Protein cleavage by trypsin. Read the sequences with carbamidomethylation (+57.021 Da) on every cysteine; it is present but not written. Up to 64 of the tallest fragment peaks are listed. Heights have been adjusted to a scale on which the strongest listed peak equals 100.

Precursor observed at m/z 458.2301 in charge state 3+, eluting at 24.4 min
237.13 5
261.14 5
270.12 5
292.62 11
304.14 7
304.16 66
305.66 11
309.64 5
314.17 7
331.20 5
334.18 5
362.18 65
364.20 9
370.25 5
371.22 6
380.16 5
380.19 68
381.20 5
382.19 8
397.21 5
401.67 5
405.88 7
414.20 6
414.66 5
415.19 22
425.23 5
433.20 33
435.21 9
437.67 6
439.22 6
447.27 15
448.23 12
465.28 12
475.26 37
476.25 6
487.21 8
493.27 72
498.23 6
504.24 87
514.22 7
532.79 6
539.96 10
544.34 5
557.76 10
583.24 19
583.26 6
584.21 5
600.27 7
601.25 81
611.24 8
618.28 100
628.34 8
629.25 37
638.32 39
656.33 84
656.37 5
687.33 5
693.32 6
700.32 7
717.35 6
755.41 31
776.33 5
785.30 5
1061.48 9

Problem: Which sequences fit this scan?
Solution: ELHIYVNAEER
Posterior probability: 99%

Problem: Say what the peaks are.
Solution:
- 304.16: y2
- 309.64: y5++
- 362.18: b3-H2O
- 380.19: b3
- 415.19: y3-H2O
- 433.20: y3
- 465.28: a4
- 475.26: b4-H2O
- 487.21: y4-NH3
- 493.27: b4
- 504.24: y4
- 600.27: y5-H2O
- 601.25: y5-NH3
- 618.28: y5
- 628.34: a5
- 638.32: b5-H2O
- 656.33: b5
- 700.32: y6-NH3
- 717.35: y6
- 755.41: b6

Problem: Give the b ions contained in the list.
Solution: b3, b4, b5 and b6.

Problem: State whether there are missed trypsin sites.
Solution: No missed cleavages.